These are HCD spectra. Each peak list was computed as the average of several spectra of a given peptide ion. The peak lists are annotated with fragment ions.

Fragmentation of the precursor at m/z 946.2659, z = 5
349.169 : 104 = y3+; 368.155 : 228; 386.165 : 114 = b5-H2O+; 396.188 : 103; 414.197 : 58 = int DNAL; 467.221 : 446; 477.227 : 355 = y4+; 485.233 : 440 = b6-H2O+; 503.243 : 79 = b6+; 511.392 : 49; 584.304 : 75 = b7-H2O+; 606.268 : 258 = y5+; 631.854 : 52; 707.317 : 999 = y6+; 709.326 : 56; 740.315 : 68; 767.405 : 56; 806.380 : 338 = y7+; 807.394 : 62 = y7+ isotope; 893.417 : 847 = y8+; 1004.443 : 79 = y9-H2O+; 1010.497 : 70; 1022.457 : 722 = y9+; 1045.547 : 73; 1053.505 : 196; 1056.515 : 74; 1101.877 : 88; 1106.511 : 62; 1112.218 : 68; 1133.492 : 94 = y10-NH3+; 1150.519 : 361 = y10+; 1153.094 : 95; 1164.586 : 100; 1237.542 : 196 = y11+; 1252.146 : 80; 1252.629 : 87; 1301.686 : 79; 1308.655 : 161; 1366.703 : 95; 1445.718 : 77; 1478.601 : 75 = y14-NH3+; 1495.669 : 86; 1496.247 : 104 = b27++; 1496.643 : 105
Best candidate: SGTASVVCLLNNFYPREAKVQWKVDNALQSGNSQESVTEQDSK [90%]
Theoretical neutral mass: 4726.2933 Da
Matched intensity: 67%
Cleavages seen: 11 of 42